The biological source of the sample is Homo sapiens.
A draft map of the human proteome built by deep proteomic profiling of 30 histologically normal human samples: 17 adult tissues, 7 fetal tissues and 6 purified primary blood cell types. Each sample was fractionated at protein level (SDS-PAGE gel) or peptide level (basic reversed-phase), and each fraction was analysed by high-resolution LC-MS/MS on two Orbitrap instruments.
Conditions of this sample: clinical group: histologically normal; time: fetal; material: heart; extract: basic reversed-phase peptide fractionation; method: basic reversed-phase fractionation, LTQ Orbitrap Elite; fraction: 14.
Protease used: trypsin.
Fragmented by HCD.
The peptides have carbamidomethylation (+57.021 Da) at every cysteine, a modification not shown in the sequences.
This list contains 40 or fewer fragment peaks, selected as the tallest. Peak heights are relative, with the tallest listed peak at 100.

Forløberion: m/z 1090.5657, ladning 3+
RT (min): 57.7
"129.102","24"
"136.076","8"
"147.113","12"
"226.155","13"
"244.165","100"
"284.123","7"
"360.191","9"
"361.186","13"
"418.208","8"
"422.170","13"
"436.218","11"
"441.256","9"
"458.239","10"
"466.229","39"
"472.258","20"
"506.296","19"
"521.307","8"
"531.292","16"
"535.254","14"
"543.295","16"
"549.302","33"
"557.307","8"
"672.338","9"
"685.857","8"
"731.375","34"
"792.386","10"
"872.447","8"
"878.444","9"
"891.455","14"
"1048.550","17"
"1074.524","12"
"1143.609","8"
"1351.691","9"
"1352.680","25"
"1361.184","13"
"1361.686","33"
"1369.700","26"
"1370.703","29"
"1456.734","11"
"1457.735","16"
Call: [+43.0058]-KYTLPPGVDPTQVSSSLSPEGTLTVEAPMPK (prob. 0.90)
Theoretical neutral mass: 3268.6537 Da; Matched intensity: 72%; Cleavages seen: 11 of 30; From protein: Heat shock protein beta-1 (HSPB1, P04792); Position in protein: 141-171; Organism: Homo sapiens; Order not fixed by the main ion series: K1-T3, P5-L17, P19-E20, G21-L23, T24-V25, P28-M29
Fragment matches: 244.165 -> y2, 466.229 -> PPGVD internal, 1361.686 -> y27++ isotope, 549.302 -> b4, 1370.703 -> y13 isotope, 1369.700 -> y13, 1352.680 -> y13-NH3, 129.102 -> y1-H2O, 472.258 -> y4, 1457.735 -> y14 isotope, 531.292 -> b4-H2O, 543.295 -> y5, 1361.184 -> y27++, 226.155 -> y2-H2O, 147.113 -> y1, 1456.734 -> y14, 436.218 -> b3, 1351.691 -> y13-H2O, 672.338 -> y6, 418.208 -> b3-H2O, 521.307 -> a4, 1143.609 -> y11, 136.076 -> immonium Y, 872.447 -> y8, 284.123 -> PEG internal